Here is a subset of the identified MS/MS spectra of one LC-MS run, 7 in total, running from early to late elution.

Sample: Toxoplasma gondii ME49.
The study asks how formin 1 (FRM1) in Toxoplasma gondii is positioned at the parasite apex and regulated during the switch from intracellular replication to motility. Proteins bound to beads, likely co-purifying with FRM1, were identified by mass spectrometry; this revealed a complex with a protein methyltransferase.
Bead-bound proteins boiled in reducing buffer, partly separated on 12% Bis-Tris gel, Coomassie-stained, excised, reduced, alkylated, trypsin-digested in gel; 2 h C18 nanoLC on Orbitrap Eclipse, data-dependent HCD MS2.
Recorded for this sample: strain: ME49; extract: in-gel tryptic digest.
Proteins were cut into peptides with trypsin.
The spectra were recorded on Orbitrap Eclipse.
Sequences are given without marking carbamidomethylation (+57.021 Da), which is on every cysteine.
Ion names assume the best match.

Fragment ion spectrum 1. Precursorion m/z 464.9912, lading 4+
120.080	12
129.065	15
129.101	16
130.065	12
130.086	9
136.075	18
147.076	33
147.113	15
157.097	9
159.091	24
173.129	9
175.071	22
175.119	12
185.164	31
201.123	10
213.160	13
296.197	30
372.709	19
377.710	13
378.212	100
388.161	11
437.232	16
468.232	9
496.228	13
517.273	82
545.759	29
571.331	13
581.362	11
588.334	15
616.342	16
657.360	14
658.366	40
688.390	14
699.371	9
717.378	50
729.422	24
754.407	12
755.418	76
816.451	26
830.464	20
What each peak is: 175.119 is y1; 372.709 is y7++; 437.232 is y8++; 545.759 is y10++; 581.362 is b5; 159.091 is imm. W
Rank 1: KPLELWGCEASAPSRR, 90%
Source protein: Glutathione s-transferase, n-terminal domain containing protein (TGME49_306030, A0A125YIG5)

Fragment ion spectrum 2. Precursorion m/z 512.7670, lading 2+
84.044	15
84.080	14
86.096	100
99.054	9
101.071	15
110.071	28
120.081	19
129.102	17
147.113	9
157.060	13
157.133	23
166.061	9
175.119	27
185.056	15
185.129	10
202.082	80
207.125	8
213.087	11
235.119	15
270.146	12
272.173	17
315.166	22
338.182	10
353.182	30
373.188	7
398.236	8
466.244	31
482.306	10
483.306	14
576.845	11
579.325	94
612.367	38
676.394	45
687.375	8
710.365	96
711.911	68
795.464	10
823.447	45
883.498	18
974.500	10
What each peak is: 175.119 is y1; 338.182 is y2; 466.244 is y3; 579.325 is y4; 710.365 is y5; 823.447 is y6; 202.082 is b2; 315.166 is b3; 185.056 is b2-NH3; 373.188 is internal-MLQ; 84.044 is imm. Q-NH3; 86.096 is imm. L/I; 101.071 is imm. Q
Rank 1: SNLMLQYR, 99%
Source protein: P-type sodium-transporting ATPase4 (TGME49_278660, S8EPT0)

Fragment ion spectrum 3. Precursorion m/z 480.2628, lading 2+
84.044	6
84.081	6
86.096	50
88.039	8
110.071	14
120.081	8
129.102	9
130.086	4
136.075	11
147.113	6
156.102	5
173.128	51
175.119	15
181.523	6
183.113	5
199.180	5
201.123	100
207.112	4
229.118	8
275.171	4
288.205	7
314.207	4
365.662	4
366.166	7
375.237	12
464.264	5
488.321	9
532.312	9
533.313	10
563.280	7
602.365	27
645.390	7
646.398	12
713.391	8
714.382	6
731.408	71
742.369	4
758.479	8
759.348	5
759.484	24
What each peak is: 175.119 is y1; 288.205 is y2; 375.237 is y3; 488.321 is y4; 602.365 is y5; 731.408 is y6; 229.118 is b2; 713.391 is y6-H2O; 714.382 is y6-NH3; 88.039 is a1; 201.123 is a2; 84.044 is imm. E-H2O; 86.096 is imm. L/I
Rank 1: DIENLSIR, 99%
Source protein: Uncharacterized protein (TGME49_233430, S8EZ76)
Likely also present: TVLLGSIGAK/2 at m/z 479.80, with 147.113 is y1; 275.171 is y3; 314.207 is b3; 532.312 is y6; 758.479 is y8

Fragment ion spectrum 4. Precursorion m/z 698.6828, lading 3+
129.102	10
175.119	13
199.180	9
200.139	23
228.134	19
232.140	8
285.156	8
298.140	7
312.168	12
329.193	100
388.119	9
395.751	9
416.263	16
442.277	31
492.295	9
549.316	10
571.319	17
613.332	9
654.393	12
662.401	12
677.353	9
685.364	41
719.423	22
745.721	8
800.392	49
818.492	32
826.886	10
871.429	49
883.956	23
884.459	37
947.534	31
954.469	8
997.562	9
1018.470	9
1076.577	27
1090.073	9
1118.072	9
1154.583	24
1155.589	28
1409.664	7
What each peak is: 175.119 is y1; 232.140 is y2; 329.193 is y3; 442.277 is y4; 571.319 is y5; 685.364 is y6; 800.392 is y7; 871.429 is y8; 1018.470 is y9; 492.295 is b4; 549.316 is b5; 662.401 is b6; 719.423 is b7; 818.492 is b8; 947.534 is b9; 1076.577 is b10; 826.886 is b15++; 312.168 is y3-NH3; 954.469 is y9-CH4SO; 199.180 is a2; 677.353 is p-CH4SO+++; 228.134 is internal-GLG
Rank 1: ILQHGLGVEEM(+15.99)ADNELPGR, 99%
Source protein: Splicing factor 3b, subunit 3, putative (TGME49_230960, A0A125YIG4)

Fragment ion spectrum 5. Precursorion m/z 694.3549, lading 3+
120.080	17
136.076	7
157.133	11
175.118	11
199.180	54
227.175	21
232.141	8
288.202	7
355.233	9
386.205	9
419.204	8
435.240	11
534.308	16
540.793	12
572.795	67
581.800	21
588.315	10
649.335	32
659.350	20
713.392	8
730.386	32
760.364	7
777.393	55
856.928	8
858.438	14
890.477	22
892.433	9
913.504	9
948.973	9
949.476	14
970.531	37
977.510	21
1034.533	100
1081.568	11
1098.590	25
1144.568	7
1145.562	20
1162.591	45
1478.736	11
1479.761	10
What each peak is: 175.118 is y1; 232.141 is y2; 588.315 is y5; 659.350 is y6; 730.386 is y7; 858.438 is y8; 1478.736 is y13; 856.928 is y15++; 948.973 is y17++; 157.133 is a2; 120.080 is imm. F; 949.476 is y17++ iso1
Rank 1: LAPSPHPTQFFQAAQVEGR, 99%
Source protein: Myb family DNA-binding domain-containing protein (TGME49_213890, S8F930)
Likely also present: LIQGSLQDVM(+15.99)IR/2 at m/z 694.88, with 227.175 is b2; 288.202 is y2; 355.233 is b3; 435.240 is y3; 534.308 is y4; 649.335 is y5; 777.393 is y6; 890.477 is y7; 977.510 is y8; 1034.533 is y9; 1162.591 is y10

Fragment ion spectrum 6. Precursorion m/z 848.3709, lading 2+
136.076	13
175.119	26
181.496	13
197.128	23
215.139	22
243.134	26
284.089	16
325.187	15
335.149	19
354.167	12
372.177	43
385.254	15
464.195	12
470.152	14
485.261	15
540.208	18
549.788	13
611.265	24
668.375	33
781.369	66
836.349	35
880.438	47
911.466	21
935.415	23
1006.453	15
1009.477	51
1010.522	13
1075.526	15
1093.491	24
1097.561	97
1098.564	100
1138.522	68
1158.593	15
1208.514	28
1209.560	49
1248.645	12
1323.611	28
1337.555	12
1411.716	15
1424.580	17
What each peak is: 175.119 is y1; 335.149 is y2; 464.195 is y3; 611.265 is y4; 781.369 is y6; 880.438 is y7; 1009.477 is y8; 1138.522 is y9; 1209.560 is y10; 1323.611 is y11; 284.089 is b3-H2O; 470.152 is b5-NH3; 540.208 is b6-H2O
Rank 1: EGDANAEEVGLFECR, 99%
Source protein: Uncharacterized protein (TGME49_258970, S8F418)
Likely also present: ELELIPEKNEDLPR/2 at m/z 847.95, with 243.134 is b2; 372.177 is b3; 385.254 is y3; 485.261 is b4; 1097.561 is y9

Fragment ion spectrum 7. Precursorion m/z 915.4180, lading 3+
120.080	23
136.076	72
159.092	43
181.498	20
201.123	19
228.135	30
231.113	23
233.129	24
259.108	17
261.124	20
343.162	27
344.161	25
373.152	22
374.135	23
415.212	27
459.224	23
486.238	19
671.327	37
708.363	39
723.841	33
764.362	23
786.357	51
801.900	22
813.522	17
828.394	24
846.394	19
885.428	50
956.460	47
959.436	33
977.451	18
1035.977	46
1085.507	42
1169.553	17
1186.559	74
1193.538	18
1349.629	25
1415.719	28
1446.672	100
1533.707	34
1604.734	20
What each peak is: 415.212 is y3; 671.327 is y5; 786.357 is y6; 885.428 is y7; 956.460 is y8; 1085.507 is y9; 1186.559 is y10; 1349.629 is y11; 1446.672 is y12; 723.841 is y12++; 1533.707 is y13; 1604.734 is y14; 846.394 is b7; 977.451 is b8; 261.124 is y2-NH3; 259.108 is b2-NH3; 373.152 is b3-H2O; 374.135 is b3-NH3; 486.238 is b4-H2O; 828.394 is b7-H2O; 959.436 is b8-H2O; 1193.538 is b10-H2O; 228.135 is internal-IN; 343.162 is internal-DIN; 120.080 is imm. F; 136.076 is imm. Y
Rank 1: QFDINLDMYASPYTEAVDQQHMK, 99%
Source protein: Rhoptry neck protein RON8 (RON8, S8F1T4)